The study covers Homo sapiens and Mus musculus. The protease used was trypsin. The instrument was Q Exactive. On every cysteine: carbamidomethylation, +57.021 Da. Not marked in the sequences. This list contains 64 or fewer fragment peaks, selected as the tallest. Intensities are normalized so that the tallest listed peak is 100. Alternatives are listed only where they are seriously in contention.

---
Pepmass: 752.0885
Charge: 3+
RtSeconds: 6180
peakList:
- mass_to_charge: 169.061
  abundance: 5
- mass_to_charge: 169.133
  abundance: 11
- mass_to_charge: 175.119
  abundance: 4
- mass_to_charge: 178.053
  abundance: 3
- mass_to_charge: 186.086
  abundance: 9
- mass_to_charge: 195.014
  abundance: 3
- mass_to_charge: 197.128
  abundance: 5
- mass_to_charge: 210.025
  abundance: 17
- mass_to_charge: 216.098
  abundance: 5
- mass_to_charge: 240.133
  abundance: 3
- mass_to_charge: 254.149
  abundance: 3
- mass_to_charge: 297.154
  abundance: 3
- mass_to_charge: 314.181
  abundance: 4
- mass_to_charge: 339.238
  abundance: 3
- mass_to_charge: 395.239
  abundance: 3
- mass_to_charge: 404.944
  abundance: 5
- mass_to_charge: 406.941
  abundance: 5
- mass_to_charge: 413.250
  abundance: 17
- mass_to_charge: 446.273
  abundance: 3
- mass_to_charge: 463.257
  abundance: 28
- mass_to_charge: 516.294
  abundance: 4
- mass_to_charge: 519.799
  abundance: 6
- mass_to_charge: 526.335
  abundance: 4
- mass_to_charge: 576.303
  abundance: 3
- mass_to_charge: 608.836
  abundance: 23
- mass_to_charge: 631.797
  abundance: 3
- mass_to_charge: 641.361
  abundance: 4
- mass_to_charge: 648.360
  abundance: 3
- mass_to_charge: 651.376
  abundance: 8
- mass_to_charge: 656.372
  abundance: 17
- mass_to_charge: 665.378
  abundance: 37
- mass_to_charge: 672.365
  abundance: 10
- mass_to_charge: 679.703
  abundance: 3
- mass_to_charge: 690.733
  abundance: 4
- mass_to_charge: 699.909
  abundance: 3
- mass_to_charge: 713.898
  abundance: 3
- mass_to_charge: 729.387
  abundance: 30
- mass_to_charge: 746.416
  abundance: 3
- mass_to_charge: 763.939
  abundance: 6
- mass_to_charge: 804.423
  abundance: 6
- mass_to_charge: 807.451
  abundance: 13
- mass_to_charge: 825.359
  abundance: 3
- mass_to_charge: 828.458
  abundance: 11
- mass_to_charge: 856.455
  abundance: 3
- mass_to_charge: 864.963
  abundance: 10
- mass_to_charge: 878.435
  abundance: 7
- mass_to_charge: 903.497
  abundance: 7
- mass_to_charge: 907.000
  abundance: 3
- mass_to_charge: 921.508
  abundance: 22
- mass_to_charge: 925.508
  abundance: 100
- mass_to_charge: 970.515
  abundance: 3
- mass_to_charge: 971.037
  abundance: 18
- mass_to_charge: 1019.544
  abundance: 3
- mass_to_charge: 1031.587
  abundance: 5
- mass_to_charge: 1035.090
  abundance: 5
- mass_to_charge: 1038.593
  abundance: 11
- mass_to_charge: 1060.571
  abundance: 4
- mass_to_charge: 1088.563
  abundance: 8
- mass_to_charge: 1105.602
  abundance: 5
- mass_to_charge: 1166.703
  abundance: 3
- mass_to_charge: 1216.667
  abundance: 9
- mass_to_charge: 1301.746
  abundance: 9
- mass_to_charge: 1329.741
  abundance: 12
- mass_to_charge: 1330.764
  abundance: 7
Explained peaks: none
Interpretation: no confident match